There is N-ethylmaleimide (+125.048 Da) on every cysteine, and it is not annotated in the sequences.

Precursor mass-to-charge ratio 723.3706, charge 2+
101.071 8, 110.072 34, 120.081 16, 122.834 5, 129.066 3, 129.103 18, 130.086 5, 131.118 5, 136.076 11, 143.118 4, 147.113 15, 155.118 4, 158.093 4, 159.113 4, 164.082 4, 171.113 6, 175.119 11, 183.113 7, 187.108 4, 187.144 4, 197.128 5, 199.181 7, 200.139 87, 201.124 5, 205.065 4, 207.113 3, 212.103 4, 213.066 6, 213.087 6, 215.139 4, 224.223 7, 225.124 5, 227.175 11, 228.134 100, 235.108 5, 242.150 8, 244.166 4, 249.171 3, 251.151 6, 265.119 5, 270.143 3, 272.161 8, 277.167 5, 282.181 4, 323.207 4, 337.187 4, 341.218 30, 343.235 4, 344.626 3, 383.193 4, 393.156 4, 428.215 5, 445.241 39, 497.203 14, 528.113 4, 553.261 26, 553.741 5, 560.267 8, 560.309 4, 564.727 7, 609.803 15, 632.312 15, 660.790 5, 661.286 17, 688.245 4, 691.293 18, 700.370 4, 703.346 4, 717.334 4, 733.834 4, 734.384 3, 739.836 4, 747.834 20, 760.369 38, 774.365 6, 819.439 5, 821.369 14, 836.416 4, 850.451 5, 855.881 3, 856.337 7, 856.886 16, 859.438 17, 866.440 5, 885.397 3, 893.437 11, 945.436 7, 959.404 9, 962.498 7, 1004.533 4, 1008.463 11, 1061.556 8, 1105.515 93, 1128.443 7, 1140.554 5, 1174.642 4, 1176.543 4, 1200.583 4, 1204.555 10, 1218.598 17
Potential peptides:
  NILPN(deam)GLYDPNSK: very strong
Mods: deamidation on N5
Elemental formula: C64H100N16O22
Calculated mass: 1444.7198 Da
Explained intensity: 52%
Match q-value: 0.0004
Protein: Importin-9 (Ipo9, Q9VGP4)
Species: Drosophila melanogaster
Peak assignments: y1-H2O 129.103, y1-NH3 130.086, imm(Y) 136.076, internal GL-CO 143.118, y1 147.113, internal GL 171.113, internal IL-CO 199.181, a2 200.139, internal PN 212.103, internal PN(deam) 213.087, internal IL 227.175, b2 228.134, b3-H2O 323.207, b3 341.218, internal LPN(deam)G 383.193, y4-NH3 428.215, y4 445.241, y10++ 553.261, y5 560.267, y11++ 609.803, internal PN(deam)GLYD 661.286, y7 836.416, y8 893.437, y9 1008.463, y10 1105.515, y11-H2O 1200.583, y11 1218.598

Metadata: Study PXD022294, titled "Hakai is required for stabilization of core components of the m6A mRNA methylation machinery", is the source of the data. Origin (species): Drosophila melanogaster. The study asks how the E3 ubiquitin ligase Hakai contributes to the m6A mRNA methyltransferase complex in Drosophila S2R+ cells. Proteome analyses compared Hakai-depleted cells with lacZ dsRNA control cells using SILAC forward and reverse label swaps, and label-free proteomes were acquired for control knockdowns. Recorded for this sample: strain: S2R+; material: cells; genotype: control knockdown (lacZ dsRNA). The protease used was trypsin. Fragment spectra were generated by HCD and measured on Q Exactive Plus.